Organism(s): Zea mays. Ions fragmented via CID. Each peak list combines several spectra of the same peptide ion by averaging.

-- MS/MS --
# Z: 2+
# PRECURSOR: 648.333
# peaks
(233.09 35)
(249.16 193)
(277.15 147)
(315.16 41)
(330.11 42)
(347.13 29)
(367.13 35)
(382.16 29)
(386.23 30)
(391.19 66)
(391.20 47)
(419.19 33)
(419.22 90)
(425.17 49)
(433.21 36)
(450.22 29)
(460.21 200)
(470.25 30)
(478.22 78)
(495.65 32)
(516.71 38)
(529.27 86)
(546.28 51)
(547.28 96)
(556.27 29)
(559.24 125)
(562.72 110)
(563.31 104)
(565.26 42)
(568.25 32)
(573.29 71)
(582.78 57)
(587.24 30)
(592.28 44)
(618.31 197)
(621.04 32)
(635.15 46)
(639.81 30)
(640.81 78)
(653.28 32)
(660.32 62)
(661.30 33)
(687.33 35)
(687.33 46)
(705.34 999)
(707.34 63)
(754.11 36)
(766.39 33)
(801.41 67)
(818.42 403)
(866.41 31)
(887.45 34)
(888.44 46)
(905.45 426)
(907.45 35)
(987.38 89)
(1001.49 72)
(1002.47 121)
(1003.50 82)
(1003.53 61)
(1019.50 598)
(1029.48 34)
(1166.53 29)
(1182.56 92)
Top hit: LYNSISAQSNAK, 99%
Modifications: none | Calculated monoisotopic mass: 1294.6517 Da | Cleavages seen: 8 of 11 | Residues whose order the peaks leave open: S9-K12
Annotated peaks: 249.16 (a2) | 277.15 (b2) | 315.16 (y3-NH3) | 391.20 (b3) | 419.22 (y4) | 450.22 (a4) | 460.21 (b4-H2O) | 478.22 (b4) | 529.27 (y5-H2O) | 547.28 (y5) | 573.29 (b5-H2O) | 582.78 (y11-H2O^2) | 618.31 (y6) | 639.81 (precursor-NH3^2) | 660.32 (b6-H2O) | 661.30 (b6-NH3) | 687.33 (y7-H2O) | 705.34 (y7) | 801.41 (y8-NH3) | 818.42 (y8) | 887.45 (y9-H2O) | 888.44 (y9-NH3) | 905.45 (y9) | 1001.49 (y10-H2O) | 1002.47 (y10-NH3) | 1019.50 (y10) | 1182.56 (y11)